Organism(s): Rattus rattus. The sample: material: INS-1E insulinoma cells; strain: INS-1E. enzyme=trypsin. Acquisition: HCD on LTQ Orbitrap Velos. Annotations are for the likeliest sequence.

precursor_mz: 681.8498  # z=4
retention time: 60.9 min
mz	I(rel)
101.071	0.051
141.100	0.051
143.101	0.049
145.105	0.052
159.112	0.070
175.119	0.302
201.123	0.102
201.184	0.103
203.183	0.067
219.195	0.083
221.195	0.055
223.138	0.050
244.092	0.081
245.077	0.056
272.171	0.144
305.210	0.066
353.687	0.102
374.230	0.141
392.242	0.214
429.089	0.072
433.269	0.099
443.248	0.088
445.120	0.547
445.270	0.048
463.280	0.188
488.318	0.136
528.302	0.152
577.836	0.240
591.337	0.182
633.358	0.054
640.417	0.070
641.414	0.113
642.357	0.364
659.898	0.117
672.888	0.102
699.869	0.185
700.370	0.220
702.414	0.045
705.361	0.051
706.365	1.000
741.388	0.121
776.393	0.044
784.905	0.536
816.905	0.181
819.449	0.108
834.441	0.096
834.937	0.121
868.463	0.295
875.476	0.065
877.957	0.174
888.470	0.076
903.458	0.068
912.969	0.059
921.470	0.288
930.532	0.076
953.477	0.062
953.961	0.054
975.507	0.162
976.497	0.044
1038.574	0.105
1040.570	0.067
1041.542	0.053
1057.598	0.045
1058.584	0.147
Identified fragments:
175.119: y1 +R
443.248: y7++
528.302: y9++ +GI
577.836: y10++ +V
642.357: y11++ +E
699.869: y12++ +D
816.905: y14++ +SM[+15.9949]
953.477: y17++ +SSV
392.242: b1 +[+304.2054]-S
463.280: b2 +A
591.337: b3 +Q
706.365: b4 +D
819.449: b5 +L
868.463: y7-NH3
1038.574: y9-NH3
633.358: y11-H2O++
784.905: y14-CH4SO++
921.470: y17-CH4SO++
445.270: b2-H2O
888.470: b6-H2O
975.507: b7-H2O
976.497: b7-NH3
201.123: internal LS
244.092: internal QD
245.077: internal DE
101.071: imm. Q
305.210: intact tag
700.370: y12++ isotope
Ranking: {"[+304.2054]-SAQDLSSVSM[+15.9949]DEVGIPLRNTER": "confident, 99%"}
PTMs: an iTRAQ 8-plex tag on the N-terminus and oxidation on M10
Chemical formula: C105[13C]7H190N33[15N]O42S
Explained intensity: 61%
Observed mass: 2723.370 Da
Residues whose order the peaks leave open: S6-V8, S9-M10, G14-I15, P16-E21